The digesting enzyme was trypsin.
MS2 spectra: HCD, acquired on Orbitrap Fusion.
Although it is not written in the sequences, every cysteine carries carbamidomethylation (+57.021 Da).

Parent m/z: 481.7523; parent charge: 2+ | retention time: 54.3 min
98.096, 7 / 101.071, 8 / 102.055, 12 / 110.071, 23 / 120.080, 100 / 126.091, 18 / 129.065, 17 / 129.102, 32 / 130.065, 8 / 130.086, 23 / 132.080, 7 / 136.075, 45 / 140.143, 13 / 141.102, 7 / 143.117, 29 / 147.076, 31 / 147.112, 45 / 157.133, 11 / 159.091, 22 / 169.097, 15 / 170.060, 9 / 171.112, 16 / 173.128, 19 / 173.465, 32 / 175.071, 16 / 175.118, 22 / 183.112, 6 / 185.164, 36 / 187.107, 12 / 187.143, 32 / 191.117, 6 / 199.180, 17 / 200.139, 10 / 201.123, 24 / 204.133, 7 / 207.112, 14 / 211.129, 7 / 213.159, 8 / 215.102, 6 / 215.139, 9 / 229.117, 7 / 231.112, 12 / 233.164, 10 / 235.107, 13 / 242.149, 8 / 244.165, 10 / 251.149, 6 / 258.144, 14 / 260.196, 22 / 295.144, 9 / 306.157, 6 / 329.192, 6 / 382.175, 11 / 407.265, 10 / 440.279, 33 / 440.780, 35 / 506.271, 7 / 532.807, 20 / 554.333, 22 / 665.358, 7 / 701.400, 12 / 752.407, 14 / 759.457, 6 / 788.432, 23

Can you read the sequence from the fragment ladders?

A neutral mass of 961.490 Da follows from the precursor at m/z 481.7523 with charge 2+.

Reading from the C-terminal end, the y series starts at water plus a proton (19.018):
y1 147.112: +128.094 = K
y2 260.196: +113.084 = L/I
y3 407.265: +147.069 = F
y4 554.333: +147.068 = F
y5 701.400: +147.067 = F
y6 788.432: +87.032 = S
The gap from the last y ion to the whole peptide (MH+) is 174.07, which corresponds to perhaps S + S

So far the sequence reads [174.07 Da]SFFFLK, with masses in place of the unread parts. I and L are not distinguished.

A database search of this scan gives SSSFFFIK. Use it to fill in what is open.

SS accounts for the 174.07 gap (calc. 174.064).
Total: 961.491 Da calculated, 961.490 Da from the precursor.

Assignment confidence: high, 99%
Marked peaks: y1 147.112, y2 260.196, y3 407.265, y4 554.333, y5 701.400, y6 788.432, b2 175.071, y1-H2O 129.102, y1-NH3 130.086, a2 147.076, internal SFF 382.175, imm(F) 120.080